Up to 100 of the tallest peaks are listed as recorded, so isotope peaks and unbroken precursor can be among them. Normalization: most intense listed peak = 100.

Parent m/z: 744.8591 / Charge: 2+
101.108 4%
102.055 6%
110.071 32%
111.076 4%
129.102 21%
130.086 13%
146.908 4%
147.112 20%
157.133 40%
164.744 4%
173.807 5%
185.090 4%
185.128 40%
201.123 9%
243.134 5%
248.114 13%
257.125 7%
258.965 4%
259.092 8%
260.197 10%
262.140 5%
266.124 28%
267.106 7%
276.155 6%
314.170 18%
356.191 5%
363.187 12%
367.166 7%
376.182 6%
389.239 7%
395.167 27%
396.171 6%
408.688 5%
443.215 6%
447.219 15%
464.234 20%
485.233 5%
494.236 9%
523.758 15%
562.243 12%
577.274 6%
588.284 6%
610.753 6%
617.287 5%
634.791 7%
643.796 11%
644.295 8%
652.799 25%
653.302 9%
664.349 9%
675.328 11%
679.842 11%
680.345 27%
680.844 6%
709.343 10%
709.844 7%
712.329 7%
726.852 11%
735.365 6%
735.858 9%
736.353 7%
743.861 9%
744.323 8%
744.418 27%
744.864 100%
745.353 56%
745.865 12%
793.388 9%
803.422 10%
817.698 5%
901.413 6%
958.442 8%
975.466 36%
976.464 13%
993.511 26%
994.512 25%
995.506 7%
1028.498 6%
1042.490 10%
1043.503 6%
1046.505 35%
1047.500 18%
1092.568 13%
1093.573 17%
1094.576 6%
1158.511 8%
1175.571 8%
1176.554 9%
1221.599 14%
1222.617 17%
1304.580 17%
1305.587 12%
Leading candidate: ALEEAGDKLDANDK
Match probability: 0.99
Competing matches: -
Modified residues: none; Molecular formula: C61H101N17O26; Theoretical neutral mass: 1487.7104 Da; Share of listed intensity explained: 51%; Cleavages seen: 12 of 13; Organism: Blautia producta; Order taken from the database: G6-D7
Fragment matches: 101.108 imm(K), 102.055 imm(E), 129.102 y1-H2O, 130.086 y1-NH3, 147.112 y1, 157.133 a2, 185.128 b2, 243.134 internal LE, 259.092 internal EE, 262.140 y2, 314.170 b3, 376.182 y3, 443.215 b4, 447.219 y4, 464.234 b9²⁺, 523.758 y10²⁺, 562.243 y5, 588.284 y11²⁺, 643.796 y12-H2O²⁺, 644.295 y12-H2O²⁺ 13C, 652.799 y12²⁺, 653.302 y12²⁺ 13C, 675.328 y6, 709.343 y13²⁺, 709.844 y13²⁺ 13C, 735.858 prec-H2O²⁺, 744.864 prec²⁺, 803.422 y7, 901.413 y8-NH3, 958.442 y9-NH3, 975.466 y9, 976.464 y9 13C, 1028.498 y10-H2O, 1042.490 b10, 1046.505 y10, 1047.500 y10 13C, 1158.511 y11-NH3, 1304.580 y12, 1305.587 y12 13C

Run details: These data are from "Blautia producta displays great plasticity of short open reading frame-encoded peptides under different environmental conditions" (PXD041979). Sample from Blautia producta ATCC 27340 = DSM 2950. Sample conditions: strain: DSM 2950; genome: CP039126; material: cells; time: exponential phase; medium: YCFA; extract: low-molecular-weight fraction, basic depletion (ACN/TEAB). The digest was prepared with trypsin. The data were collected using HCD fragmentation.